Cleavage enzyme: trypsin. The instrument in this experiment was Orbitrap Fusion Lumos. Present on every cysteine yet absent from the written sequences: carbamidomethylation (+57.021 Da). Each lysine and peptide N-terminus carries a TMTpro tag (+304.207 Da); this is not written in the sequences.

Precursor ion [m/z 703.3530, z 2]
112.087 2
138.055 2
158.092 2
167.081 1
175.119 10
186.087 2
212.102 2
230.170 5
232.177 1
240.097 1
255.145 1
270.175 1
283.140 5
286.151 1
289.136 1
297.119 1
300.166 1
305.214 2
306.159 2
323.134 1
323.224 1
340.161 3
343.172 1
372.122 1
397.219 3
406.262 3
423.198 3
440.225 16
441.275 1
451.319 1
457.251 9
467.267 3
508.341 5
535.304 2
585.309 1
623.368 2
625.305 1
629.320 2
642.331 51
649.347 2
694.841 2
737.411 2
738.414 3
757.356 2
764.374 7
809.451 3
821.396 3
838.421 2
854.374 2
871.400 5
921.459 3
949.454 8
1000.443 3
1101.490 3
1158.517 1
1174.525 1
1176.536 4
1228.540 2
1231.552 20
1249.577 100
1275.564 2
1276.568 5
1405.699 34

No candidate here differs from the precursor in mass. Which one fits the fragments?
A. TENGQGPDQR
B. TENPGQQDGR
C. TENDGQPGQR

C fits best. Matches among the b and y ions: 7 for A, 7 for B and 13 for C.

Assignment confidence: 99%
Peak assignments:
- imm(R-NH3), 112.087
- y1-NH3, 158.092
- y1, 175.119
- internal GQP, 283.140
- y2-NH3, 286.151
- tag ion, 305.214
- internal GQPG, 340.161
- y3-NH3, 343.172
- b1, 406.262
- y4-NH3, 440.225
- y4, 457.251
- b2, 535.304
- y5, 585.309
- y6-NH3, 625.305
- y6, 642.331
- b3, 649.347
- precursor-NH3++, 694.841
- y7, 757.356
- b4, 764.374
- b5, 821.396
- y8-NH3, 854.374
- y8, 871.400
- a6, 921.459
- b6, 949.454
- y9, 1000.443
- precursor, 1405.699